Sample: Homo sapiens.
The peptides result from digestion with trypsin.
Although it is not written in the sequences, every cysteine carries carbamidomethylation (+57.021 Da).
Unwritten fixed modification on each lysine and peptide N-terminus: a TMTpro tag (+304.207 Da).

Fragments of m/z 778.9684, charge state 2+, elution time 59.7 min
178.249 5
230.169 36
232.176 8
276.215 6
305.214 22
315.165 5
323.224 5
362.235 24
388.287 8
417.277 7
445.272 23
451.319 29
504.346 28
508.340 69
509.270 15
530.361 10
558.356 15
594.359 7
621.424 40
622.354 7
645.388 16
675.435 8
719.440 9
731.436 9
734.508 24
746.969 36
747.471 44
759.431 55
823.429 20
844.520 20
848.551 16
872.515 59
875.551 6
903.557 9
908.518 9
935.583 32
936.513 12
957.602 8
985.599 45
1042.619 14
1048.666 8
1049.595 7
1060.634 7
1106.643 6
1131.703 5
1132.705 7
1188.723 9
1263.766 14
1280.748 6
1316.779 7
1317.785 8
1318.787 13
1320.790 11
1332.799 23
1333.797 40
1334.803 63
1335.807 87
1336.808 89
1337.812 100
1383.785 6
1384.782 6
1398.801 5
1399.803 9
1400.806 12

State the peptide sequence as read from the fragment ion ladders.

The precursor at m/z 778.9684, charge 2+, has a neutral mass of 1555.922 Da.

Beginning at water plus a proton (19.018), read the y ions from the C-terminus:
y1 451.319: +432.301 = K(+304.21)
y2 508.340: +57.021 = G
y3 621.424: +113.084 = L/I
y4 734.508: +113.084 = L/I
y5 848.551: +114.043 = N
y6 935.583: +87.032 = S
y7 1048.666: +113.083 = L/I
Difference between MH+ and the last y ion: 508.26 = a gap that may be G + M(+15.99), after taking off the terminal +304.21 (this step gives no order)

The b ions, taken from the N-terminus, build up from a proton (1.007):
b1 362.235: +361.228 = G with the terminal +304.21
b2 509.270: +147.035 = M(+15.99)
b3 622.354: +113.084 = L/I
b5 823.429: +201.075 = a gap that may be N + S (this step gives no order)
b6 936.513: +113.084 = L/I
b7 1049.595: +113.082 = L/I
Mass difference, last b ion to MH+ minus H2O: 489.32 = a gap that may be G + K(+304.21) (this step gives no order)

Assigned peptide GM[+15.9949]ISNLLGK, theoretical mass 1555.925 Da. The steps do not tell L from I, so the letters chosen there are not shown by the ladders.

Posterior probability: 99%
Ion assignments: 451.319: y1, 508.340: y2, 621.424: y3, 734.508: y4, 848.551: y5, 935.583: y6, 1048.666: y7, 362.235: b1, 509.270: b2, 622.354: b3, 823.429: b5, 936.513: b6, 1049.595: b7, 1131.703: y8-CH4SO, 445.272: b2-CH4SO, 558.356: b3-CH4SO, 645.388: b4-CH4SO, 759.431: b5-CH4SO, 872.515: b6-CH4SO, 985.599: b7-CH4SO, 1042.619: b8-CH4SO, 594.359: a3, 908.518: a6, 746.969: prec-CH4SO++, 315.165: int. ISN, 305.214: intact tag, 747.471: prec-CH4SO++ M+1